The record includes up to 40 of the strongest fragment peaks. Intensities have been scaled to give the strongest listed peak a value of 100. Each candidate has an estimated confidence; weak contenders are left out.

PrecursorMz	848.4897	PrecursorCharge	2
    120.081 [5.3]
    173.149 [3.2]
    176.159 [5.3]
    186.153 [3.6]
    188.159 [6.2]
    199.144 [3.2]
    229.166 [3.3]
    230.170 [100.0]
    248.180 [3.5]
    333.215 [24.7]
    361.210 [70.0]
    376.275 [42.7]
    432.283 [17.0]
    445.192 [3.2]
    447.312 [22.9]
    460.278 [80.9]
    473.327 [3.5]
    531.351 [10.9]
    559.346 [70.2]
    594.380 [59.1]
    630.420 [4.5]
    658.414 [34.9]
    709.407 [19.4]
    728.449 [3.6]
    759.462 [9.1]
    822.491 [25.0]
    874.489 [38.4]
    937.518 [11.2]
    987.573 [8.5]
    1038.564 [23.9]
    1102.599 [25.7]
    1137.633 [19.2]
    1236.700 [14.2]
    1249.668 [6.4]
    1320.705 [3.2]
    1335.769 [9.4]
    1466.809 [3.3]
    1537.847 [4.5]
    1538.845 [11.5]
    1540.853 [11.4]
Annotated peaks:
120.081: imm. F
199.144: internal-VV
230.170: tag ion
333.215: a1
361.210: b1
376.275: y1
432.283: a2
445.192: internal-TDID
447.312: y2
460.278: b2
531.351: a3
559.346: b3
594.380: y3
630.420: a4
658.414: b4
709.407: y4
759.462: b5
822.491: y5
874.489: b6
937.518: y6
987.573: b7
1038.564: y7
1102.599: b8
1137.633: y8
1236.700: y9
1249.668: b9
1320.705: b10
1335.769: y10
Ranking: {"[TMT6plex]-MVVVTDIDFAK[TMT6plex]": "99%"}
Elemental formula: C72[13C]8H132N14[15N]2O21S | Monoisotopic mass: 1694.9683 Da | Backbone bonds with an ion: 10 of 10 | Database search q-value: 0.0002 | Protein match: Probable cytochrome P450 6a20 (Cyp6a20, Q9V773) | Precursor neutral mass: 1694.965 Da

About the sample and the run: The sample derives from Drosophila melanogaster. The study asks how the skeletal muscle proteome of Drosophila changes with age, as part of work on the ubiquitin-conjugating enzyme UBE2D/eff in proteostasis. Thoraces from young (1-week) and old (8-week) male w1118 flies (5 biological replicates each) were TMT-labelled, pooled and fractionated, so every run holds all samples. Sample details: run type: fraction series; strain: w1118; material: thorax (skeletal muscle), male; mixed conditions: age 1 week and 8 weeks; fraction: 1. The digestion used trypsin. The peptide ions were fragmented by HCD; the mass spectrometer was Orbitrap Fusion.